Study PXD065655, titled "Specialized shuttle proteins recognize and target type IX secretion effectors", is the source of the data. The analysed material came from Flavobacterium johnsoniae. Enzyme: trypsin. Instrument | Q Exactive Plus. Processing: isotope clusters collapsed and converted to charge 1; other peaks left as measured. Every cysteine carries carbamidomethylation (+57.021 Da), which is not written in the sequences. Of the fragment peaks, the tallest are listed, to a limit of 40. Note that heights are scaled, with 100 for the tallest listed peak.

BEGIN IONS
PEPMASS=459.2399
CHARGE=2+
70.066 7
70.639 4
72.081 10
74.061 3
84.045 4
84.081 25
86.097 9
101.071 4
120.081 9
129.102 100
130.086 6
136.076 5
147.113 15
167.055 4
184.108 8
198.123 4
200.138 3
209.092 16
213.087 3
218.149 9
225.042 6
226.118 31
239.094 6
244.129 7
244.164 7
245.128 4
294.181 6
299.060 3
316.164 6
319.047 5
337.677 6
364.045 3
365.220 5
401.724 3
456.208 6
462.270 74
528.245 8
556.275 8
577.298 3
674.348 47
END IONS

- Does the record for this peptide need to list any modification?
  The answer is no.

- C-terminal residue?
  Lysine (K).

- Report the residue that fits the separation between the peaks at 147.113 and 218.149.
  The difference is 71.036, which corresponds to alanine (A), residue mass 71.037.

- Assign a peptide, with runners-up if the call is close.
  * DKPDPFAK: 99%

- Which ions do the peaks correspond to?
    70.066 imm(P)
  84.081 imm(K-NH3)
  120.081 imm(F)
  129.102 y(1)-H2O
  130.086 y(1)-NH3
  147.113 y(1)
  200.138 y(2)-H2O
  213.087 internal PD
  218.149 y(2)
  226.118 b(2)-H2O
  244.129 b(2)
  245.128 internal PF
  316.164 internal PFA
  337.677 y(6)++
  365.220 y(3)
  401.724 y(7)++
  456.208 b(4)
  462.270 y(4)
  528.245 internal PDPFA
  577.298 y(5)
  674.348 y(6)

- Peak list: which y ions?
  y1, y2, y3, y4, y5, y6 and y7.